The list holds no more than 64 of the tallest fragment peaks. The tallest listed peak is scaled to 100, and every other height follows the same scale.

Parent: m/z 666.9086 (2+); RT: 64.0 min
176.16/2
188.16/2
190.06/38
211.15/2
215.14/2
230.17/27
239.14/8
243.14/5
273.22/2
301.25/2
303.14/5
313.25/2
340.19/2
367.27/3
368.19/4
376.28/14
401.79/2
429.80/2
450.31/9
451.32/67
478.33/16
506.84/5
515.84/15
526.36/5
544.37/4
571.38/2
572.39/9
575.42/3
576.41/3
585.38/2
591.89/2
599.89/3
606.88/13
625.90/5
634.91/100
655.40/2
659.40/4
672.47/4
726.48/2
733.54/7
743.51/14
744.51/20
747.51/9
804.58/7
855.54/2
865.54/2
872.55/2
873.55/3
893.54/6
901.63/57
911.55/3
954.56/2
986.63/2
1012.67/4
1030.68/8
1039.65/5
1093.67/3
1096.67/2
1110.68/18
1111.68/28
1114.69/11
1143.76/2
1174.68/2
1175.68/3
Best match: [+42.0106]-M[+15.9949]IEPAK[+229.1629]K[+229.1629]
Est. probability: 0.99
Molecular formula: C54[13C]8H107N11[15N]2O16S
Error: +10.3 ppm
Cleavages seen: 6 of 6
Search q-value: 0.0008
Protein: Alpha-ribazole transporter (Dhaf_3889, B8FSB7)
Residues: 1-7
Observed mass: 1331.803 Da
Interpreted peaks:
y1+ +K[+229.1629]	376.28
y2+ +K[+229.1629]	733.54
y3+ +A	804.58
y4+ +P	901.63
y4++	451.32
y5+ +E	1030.68
y5++	515.84
y6+ +I	1143.76
y6++	572.39
b1+ +[+42.0106]-M[+15.9949]	190.06
b2+ +I	303.14
y5-H2O+	1012.67
y5-H2O++	506.84
b2-CH4SO+	239.14
b3-CH4SO+	368.19
b6-CH4SO+	893.54
precursor-CH4SO++	634.91
int(IEP)	340.19
int(PAK[+229.1629])	526.36
int(EPAK[+229.1629])	655.40
tag ion	230.17

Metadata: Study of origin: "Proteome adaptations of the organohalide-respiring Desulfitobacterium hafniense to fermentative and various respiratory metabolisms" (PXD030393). Species of origin: Desulfitobacterium hafniense DCB-2. Digest: trypsin. The peptide ions were fragmented by HCD; the mass spectrometer was Orbitrap Fusion Lumos.